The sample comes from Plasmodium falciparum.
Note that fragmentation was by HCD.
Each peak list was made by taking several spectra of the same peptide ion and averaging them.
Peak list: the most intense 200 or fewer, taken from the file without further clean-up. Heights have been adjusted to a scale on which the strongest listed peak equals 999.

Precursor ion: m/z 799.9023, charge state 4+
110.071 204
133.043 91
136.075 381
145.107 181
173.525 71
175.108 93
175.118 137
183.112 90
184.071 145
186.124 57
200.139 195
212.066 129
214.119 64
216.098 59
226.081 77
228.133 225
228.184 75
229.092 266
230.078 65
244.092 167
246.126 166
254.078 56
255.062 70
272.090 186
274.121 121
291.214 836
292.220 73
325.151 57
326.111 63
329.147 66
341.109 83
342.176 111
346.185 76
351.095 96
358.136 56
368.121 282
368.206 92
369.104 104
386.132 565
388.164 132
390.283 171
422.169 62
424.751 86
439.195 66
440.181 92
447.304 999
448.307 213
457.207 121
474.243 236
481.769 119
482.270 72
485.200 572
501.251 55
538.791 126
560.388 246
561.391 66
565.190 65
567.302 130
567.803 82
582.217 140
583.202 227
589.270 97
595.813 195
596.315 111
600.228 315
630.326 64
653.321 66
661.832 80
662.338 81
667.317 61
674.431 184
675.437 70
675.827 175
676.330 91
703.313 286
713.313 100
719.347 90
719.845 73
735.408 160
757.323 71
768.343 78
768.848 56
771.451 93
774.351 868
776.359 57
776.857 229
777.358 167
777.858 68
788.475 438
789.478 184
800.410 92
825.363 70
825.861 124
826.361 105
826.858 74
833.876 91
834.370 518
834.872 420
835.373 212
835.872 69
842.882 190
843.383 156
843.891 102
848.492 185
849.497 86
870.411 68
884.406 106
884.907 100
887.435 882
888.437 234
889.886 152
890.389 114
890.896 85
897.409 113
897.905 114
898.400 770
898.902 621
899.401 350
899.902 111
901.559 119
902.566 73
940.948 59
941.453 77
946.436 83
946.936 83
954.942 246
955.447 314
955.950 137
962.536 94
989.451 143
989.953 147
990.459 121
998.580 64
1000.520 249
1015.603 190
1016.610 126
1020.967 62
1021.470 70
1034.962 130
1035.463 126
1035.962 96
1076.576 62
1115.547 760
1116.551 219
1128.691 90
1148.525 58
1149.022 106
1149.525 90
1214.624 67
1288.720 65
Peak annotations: y1 +K(itraq4) 291.214 | y2 +V 390.283 | y3 +G 447.304 | y4 +I 560.388 | y5 +N 674.431 | y6 +N 788.475 | y7 +I 901.559 | y8 +N 1015.603 | y9 +I 1128.691 | y10 +C(cam) 1288.720 | b4 735.408 | b4(2+) 368.206 | b5 +I 848.492 | b5(2+) 424.751 | b6 +N 962.536 | b6(2+) 481.769 | b7 +N 1076.576 | b7(2+) 538.791 | b8(2+) +G 567.302 | b9(2+) +G 595.813 | b10(2+) +C(cam) 675.827 | b11(2+) +S 719.347 | b12(2+) +D 776.857 | b13(2+) +D 834.370 | b14(2+) +Q 898.400 | b15(2+) +I 954.942 | b16(2+) +C(cam) 1034.962 | b18(2+) +IN 1148.525 | y6-17 771.451 | y8-17 998.580 | b10-17(2+) 667.317 | b12-17(2+) 768.343 | b13-18(2+) 825.363 | b13-17(2+) 825.861 | b14-17(2+) 889.886 | b15-17(2+) 946.436 | IN-28 internal 200.139 | DQ-28 internal 216.098 | IN internal 228.133 | NN internal 229.092 | DQ internal 244.092 | IC(cam)-28 internal 246.126 | IC(cam) internal 274.121 | INN internal 342.176 | C(cam)IN internal 388.164 | IC(cam)IN internal 501.251 | C(cam) immonium 133.043 | cleaved tag 145.107 | y1 13C 292.220 | y3 13C 448.307 | b6(2+) 13C 482.270 | y4 13C 561.391 | b8(2+) 13C 567.803 | b9(2+) 13C 596.315 | y5 13C 675.437 | b10(2+) 13C 676.330 | b11(2+) 13C 719.845 | b12-17(2+) 13C 768.848 | b12(2+) 13C 777.358 | b12(2+) 13C2 777.858 | y6 13C 789.478 | b13-17(2+) 13C 826.361 | b13-17(2+) 13C2 826.858 | b13(2+) 13C 834.872 | b13(2+) 13C2 835.373 | b13(2+) 13C3 835.872 | b5 13C 849.497 | b14-17(2+) 13C 890.389 | b14-17(2+) 13C2 890.896 | b14(2+) 13C 898.902 | b14(2+) 13C2 899.401 | b14(2+) 13C3 899.902 | y7 13C 902.566 | b15-17(2+) 13C 946.936 | b15(2+) 13C 955.447 | b15(2+) 13C2 955.950 | y8 13C 1016.610 | b16(2+) 13C 1035.463 | b16(2+) 13C2 1035.962 | b18(2+) 13C 1149.022 | b18(2+) 13C2 1149.525
Call: (itraq4)-K(itraq4)SC(cam)AINNGGC(cam)SDDQIC(cam)ININNIGVK(itraq4), 0.99
Chemical formula: C122[13C]9H222N39[15N]3O44S3; Monoisotopic mass: 3195.5800 Da; Bonds covered: 21 of 24; Stretches of unproven order: K1-A4